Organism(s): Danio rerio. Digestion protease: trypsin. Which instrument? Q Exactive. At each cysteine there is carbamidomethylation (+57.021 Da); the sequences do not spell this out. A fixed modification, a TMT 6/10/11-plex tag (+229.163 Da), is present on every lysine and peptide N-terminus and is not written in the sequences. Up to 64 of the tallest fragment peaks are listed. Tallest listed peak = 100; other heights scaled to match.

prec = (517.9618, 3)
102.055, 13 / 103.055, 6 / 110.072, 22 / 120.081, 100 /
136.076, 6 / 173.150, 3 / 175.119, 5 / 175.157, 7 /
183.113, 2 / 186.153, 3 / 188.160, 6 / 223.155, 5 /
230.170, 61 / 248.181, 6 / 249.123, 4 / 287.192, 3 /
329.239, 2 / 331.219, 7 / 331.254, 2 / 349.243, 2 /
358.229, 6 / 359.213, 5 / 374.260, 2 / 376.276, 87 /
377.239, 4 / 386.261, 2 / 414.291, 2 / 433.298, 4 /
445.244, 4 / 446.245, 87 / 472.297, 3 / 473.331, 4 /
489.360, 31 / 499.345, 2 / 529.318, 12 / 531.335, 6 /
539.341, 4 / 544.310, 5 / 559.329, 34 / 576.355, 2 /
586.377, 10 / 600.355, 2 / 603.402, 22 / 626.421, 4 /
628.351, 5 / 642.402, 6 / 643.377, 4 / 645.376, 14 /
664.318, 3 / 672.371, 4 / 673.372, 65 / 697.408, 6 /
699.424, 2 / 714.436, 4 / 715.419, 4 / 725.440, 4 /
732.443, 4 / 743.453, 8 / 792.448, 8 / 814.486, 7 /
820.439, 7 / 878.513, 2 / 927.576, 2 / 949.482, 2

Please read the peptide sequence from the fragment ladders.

Precursor (3+) at m/z 517.9618: neutral mass 1550.864 Da.

y ladder, read from the C-terminal end, beginning with water plus a proton (19.018):
y1 376.276: +357.258 = K(+229.16)
y2 489.360: +113.084 = L/I
y3 603.402: +114.042 = N
y4 732.443: +129.041 = E
From the final y ion to the full peptide (MH+): 819.43 = residues not identified by this step

From the N-terminus, the b series, with one proton (1.007) as its origin:
b1 331.219: +330.212 = T with the terminal +229.16
b2 446.245: +115.026 = D
b3 559.329: +113.084 = L/I
b4 673.372: +114.043 = N
b5 820.439: +147.067 = F
b6 949.482: +129.043 = E
From the final b ion to the whole peptide (MH+ minus water): 584.38 = residues not identified by this step

The match is the peptide TDLNFENLK. Its calculated mass is 1550.871 Da. The mass differences alone cannot distinguish L from I.

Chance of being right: 99%
Peak labels: 102.055 [Imm-E], 120.081 [Imm-F], 230.170 [cleaved tag], 331.219 [b1], 376.276 [y1], 446.245 [b2], 489.360 [y2], 531.335 [a3], 559.329 [b3], 586.377 [y3-NH3], 603.402 [y3], 645.376 [a4], 673.372 [b4], 714.436 [y4-H2O], 715.419 [y4-NH3], 732.443 [y4], 792.448 [a5], 820.439 [b5], 949.482 [b6]
Further peaks fit a co-eluting peptide: ELGITALHIK/3 at m/z 518.33, with 472.297 [b2], 529.318 [b3], 626.421 [y3], 642.402 [b4], 743.453 [b5], 814.486 [b6], 927.576 [b7]